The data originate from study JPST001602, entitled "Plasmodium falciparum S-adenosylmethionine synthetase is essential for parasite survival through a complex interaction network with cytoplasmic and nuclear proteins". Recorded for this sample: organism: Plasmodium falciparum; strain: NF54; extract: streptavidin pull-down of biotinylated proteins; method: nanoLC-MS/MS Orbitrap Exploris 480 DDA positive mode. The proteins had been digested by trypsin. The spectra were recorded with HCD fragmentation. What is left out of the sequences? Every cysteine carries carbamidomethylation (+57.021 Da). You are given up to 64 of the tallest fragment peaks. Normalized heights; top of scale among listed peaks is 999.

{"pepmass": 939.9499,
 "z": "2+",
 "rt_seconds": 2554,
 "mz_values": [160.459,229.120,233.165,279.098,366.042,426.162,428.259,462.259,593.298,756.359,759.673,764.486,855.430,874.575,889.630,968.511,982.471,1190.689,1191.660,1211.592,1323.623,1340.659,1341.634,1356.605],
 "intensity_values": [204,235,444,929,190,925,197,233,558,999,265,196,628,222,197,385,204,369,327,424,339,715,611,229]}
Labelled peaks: 229.120 DL internal; 279.098 b2; 426.162 b3; 462.259 y4; 593.298 y5; 756.359 y6; 855.430 y7; 968.511 y8; 1211.592 y10; 1323.623 y11-NH3; 1340.659 y11
Possible identities:
* YDFIENELVYMSDLK, probability 99%
Modifications: none | Chemical formula: C86H127N17O28S | Error: +5.1 ppm | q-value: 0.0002